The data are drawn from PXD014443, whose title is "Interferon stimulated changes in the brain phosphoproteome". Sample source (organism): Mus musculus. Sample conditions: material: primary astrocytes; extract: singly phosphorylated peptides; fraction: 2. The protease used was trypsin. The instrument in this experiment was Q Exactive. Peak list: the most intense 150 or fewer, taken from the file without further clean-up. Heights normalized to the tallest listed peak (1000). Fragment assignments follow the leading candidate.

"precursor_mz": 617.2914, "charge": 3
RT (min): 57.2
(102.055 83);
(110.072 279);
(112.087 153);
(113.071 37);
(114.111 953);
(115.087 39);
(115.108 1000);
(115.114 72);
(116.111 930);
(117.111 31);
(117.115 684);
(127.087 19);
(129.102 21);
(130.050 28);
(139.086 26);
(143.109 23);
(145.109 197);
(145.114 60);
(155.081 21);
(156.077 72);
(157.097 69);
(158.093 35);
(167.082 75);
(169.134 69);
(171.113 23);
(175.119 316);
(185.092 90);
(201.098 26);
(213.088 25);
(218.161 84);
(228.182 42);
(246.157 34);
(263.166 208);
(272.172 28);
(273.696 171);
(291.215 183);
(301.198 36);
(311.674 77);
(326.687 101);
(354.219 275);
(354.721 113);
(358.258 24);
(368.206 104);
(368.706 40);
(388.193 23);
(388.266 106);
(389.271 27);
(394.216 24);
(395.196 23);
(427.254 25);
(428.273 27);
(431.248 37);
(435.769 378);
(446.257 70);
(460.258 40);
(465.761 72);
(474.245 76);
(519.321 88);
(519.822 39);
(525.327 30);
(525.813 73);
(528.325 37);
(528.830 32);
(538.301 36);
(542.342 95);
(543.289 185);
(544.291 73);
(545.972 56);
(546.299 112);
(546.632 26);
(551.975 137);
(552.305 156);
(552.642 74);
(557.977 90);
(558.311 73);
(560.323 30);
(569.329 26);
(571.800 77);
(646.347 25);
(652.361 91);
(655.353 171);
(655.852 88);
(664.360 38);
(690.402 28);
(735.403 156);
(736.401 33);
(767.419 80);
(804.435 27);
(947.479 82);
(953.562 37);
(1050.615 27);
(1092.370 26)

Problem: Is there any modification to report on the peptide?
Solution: Yes. Modification entry: an iTRAQ 4-plex tag on the N-terminus, phosphorylation on T5 and phosphorylation on S9.

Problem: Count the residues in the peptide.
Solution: A total of 13 residues.

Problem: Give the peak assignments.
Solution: 175.119 y1 +R, 428.273 y3 +PR, 525.327 y4 +P, 263.166 y4^2, 652.361 b4, 326.687 b4^2, 158.093 y1-NH3, 354.219 y6-H3PO4^2, 460.258 y8-H3PO4^2, 735.403 b5-H3PO4, 368.206 b5-H3PO4^2, 947.479 b7-H3PO4, 474.245 b7-H3PO4^2, 110.072 imm H, 112.087 imm R-NH3, 145.109 whole tag, 114.111 tag reporter, 115.108 tag reporter, 115.114 tag reporter, 116.111 tag reporter, 117.111 tag reporter, 117.115 tag reporter, 354.721 y6-H3PO4^2 iso1, 368.706 b5-H3PO4^2 iso1, 736.401 b5-H3PO4 iso1

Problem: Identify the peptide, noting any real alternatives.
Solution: (itraq4)-VRHDT(ph)PDLS(ph)PPRR
Posterior probability: 99%

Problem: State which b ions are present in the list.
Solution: b4.

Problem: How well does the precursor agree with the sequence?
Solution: m/z (calc) = 617.2912; error = +0.3 ppm.

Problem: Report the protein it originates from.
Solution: BUD13 homolog (Bud13, Q8R149), residues 192 to 204.